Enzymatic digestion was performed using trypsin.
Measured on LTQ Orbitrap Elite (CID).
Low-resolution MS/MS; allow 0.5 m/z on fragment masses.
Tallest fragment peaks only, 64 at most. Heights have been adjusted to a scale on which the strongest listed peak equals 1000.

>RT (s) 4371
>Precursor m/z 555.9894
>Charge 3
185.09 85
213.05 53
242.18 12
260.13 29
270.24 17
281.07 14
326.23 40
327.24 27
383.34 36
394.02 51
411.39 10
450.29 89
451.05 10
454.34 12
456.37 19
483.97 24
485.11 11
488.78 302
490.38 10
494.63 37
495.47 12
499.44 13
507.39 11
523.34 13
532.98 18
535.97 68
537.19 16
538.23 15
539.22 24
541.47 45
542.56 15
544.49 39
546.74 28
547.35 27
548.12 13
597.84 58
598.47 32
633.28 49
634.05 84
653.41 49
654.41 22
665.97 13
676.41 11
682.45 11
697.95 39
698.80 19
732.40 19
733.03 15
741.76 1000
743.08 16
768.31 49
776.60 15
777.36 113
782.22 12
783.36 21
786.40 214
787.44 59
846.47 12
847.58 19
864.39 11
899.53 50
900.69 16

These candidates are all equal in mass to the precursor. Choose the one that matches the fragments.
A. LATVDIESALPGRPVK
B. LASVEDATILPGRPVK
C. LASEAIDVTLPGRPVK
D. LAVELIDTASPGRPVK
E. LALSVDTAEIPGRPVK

Answer: C
b and y ions matched in the spectrum: 8 for A, 11 for B, 13 for C, 7 for D and 9 for E.

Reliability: secure, 99%
What each peak is:
653.41,y6
483.97,y9^2
541.47,y10^2
597.84,y11^2
697.95,y13^2
741.76,y14^2
777.36,y15^2
185.09,b2
326.23,y3-NH3
488.78,y14-H2O^3
654.41,y6 iso1